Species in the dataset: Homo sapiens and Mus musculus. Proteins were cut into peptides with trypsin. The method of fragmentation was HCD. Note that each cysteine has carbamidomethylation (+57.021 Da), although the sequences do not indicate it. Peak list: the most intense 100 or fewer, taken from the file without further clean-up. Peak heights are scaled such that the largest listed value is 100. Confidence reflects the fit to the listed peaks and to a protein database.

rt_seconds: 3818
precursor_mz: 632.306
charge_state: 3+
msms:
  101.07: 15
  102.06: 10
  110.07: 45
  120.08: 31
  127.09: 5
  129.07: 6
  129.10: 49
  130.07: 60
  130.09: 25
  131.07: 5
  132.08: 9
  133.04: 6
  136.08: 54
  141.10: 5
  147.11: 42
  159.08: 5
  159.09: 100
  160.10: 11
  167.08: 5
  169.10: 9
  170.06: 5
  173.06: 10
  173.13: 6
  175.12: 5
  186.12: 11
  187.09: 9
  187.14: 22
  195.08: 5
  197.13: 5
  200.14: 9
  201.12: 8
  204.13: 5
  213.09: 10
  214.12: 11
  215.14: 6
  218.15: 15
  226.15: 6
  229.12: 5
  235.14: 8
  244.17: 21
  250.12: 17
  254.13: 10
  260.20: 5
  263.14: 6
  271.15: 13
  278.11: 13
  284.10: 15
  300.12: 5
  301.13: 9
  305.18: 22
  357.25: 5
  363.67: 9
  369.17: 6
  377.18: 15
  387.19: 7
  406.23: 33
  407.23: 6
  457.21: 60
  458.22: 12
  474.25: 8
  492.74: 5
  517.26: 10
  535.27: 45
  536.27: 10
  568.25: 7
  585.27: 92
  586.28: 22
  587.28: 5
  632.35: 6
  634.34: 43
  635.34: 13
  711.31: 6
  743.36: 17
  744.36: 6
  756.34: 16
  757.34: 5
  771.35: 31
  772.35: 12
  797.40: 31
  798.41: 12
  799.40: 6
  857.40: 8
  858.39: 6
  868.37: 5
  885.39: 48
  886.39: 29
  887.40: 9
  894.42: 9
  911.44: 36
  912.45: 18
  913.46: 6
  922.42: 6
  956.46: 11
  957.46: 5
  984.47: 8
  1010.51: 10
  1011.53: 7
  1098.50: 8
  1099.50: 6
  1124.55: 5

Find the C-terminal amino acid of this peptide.
Lysine (K)

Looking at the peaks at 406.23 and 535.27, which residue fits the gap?
gap=129.04; residue=glutamate (E); residue mass=129.04

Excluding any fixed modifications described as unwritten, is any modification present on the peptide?
No modifications to list.

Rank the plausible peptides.
1) NRADQWNVNYVETSAK | confident

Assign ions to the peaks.
- 147.11: y1
- 218.15: y2
- 305.18: y3
- 406.23: y4
- 535.27: y5
- 634.34: y6
- 797.40: y7
- 911.44: y8
- 1010.51: y9
- 1124.55: y10
- 271.15: b2
- 457.21: b4
- 585.27: b5
- 771.35: b6
- 885.39: b7
- 492.74: b8++
- 1098.50: b9
- 129.10: y1-H2O
- 130.09: y1-NH3
- 200.14: y2-H2O
- 201.12: y2-NH3
- 517.26: y5-H2O
- 894.42: y8-NH3
- 254.13: b2-NH3
- 568.25: b5-NH3
- 868.37: b7-NH3
- 743.36: a6
- 857.40: a7
- 159.08: SA internal
- 186.12: NV-CO internal
- 214.12: NV internal
- 229.12: VE internal
- 235.14: YV-CO internal
- 250.12: NY-CO internal
- 263.14: YV internal
- 278.11: NY internal
- 301.13: WN internal
- 377.18: VNY internal
- 101.07: immonium Q
- 102.06: immonium E
- 136.08: immonium Y
- 159.09: immonium W
- 160.10: immonium W M+1
- 407.23: y4 M+1
- 458.22: b4 M+1
- 536.27: y5 M+1
- 586.28: b5 M+1
- 587.28: b5 M+2
- 635.34: y6 M+1
- 744.36: a6 M+1
- 772.35: b6 M+1
- 798.41: y7 M+1
- 886.39: b7 M+1
- 887.40: b7 M+2
- 912.45: y8 M+1
- 913.46: y8 M+2
- 1099.50: b9 M+1